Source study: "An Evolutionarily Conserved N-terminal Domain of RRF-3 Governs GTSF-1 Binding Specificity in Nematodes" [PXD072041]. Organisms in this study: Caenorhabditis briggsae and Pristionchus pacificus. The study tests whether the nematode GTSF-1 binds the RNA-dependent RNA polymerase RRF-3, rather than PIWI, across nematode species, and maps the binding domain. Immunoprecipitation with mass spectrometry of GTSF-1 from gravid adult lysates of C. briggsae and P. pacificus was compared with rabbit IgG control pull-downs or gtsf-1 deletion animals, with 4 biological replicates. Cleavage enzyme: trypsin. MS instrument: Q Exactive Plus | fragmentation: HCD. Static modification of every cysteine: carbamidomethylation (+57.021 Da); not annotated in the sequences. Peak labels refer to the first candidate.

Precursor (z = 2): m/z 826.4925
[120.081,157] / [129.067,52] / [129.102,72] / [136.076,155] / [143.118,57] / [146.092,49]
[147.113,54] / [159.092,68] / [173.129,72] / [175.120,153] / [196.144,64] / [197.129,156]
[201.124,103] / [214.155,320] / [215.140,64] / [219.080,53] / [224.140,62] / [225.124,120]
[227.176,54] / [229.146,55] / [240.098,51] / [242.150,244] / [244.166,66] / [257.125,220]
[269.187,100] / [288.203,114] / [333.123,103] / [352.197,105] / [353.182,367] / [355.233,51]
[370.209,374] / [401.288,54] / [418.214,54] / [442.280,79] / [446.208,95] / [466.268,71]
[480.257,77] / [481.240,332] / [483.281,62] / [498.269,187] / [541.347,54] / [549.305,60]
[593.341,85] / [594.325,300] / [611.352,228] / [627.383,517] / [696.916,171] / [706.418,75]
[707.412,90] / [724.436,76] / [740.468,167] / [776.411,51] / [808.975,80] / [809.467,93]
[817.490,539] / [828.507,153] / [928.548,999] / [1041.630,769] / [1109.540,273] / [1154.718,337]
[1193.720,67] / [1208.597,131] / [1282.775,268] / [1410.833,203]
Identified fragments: y1 +R 175.120; y2 +I 288.203; y3 +I 401.288; y5 +PE 627.383; y6 +L 740.468; y8 +TS 928.548; y9 +I 1041.630; y10 +L 1154.718; y11 +Q 1282.775; y12 +Q 1410.833; b2 +QI 242.150; b3 +Q 370.209; b4 +Q 498.269; b5 +L 611.352; b6 +I 724.436; y12-H2O^2 696.916; b2-H2O 224.140; b2-NH3 225.124; b3-H2O 352.197; b3-NH3 353.182; b4-H2O 480.257; b4-NH3 481.240; b5-H2O 593.341; b5-NH3 594.325; b6-NH3 707.412; a2 214.155; precursor-H2O^2 817.490; int SL-CO 173.129; int IT-H2O 197.129; int SL 201.124; int IT 215.140; int LI 227.176; int QQ 257.125; int QLI 355.233
Peptide matches:
1) QIQQLITSLPEIIR - 99%
Calculated mass: 1650.9669 Da
Mass error: +2.2 ppm
Bond coverage: 10 of 13
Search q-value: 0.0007
Organism: Pristionchus pacificus
Neutral mass: 1650.970 Da